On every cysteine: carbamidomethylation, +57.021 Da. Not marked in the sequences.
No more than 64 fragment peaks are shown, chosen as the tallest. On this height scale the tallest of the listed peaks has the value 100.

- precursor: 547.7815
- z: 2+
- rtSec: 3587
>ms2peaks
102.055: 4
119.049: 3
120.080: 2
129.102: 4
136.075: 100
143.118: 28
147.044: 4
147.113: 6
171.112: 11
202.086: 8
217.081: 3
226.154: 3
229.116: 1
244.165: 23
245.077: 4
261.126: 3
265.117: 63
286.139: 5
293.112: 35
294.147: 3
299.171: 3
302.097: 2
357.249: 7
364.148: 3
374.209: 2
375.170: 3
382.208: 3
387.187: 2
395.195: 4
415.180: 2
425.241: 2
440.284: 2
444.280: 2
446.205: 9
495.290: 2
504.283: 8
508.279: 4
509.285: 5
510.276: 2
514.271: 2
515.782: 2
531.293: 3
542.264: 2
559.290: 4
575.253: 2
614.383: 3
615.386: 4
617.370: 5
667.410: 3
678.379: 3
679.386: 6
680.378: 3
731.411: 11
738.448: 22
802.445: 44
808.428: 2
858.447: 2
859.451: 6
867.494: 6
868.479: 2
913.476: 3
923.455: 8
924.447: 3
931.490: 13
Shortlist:
- YEANLM(ox)LPK 99%
Calculated monoisotopic mass: 1093.5478 Da
Bonds covered: 8 of 8
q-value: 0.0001
Protein match: Dirigent protein (Mp_6g11940, A0AAF6BR28)
Residues: 165-173
Neutral mass: 1093.548 Da
Fragment matches:
147.113: y1
244.165: y2
357.249: y3
504.283: y4
617.370: y5
731.411: y6
802.445: y7
931.490: y8
293.112: b2
364.148: b3
129.102: y1-H2O
226.154: y2-H2O
440.284: y4-CH4SO
667.410: y6-CH4SO
738.448: y7-CH4SO
867.494: y8-CH4SO
913.476: y8-H2O
265.117: a2
515.782: prec-CH4SO++
261.126: internal-LM(ox)
299.171: internal-ANL
374.209: internal-LM(ox)L
375.170: internal-NLM(ox)
446.205: internal-ANLM(ox)
102.055: imm E
136.075: imm Y

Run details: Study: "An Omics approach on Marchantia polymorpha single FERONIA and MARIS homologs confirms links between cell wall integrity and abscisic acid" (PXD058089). The sample comes from Marchantia polymorpha. Proteins were proteolysed with trypsin. The mass spectrometer used was Q Exactive Plus, with HCD as the fragmentation method.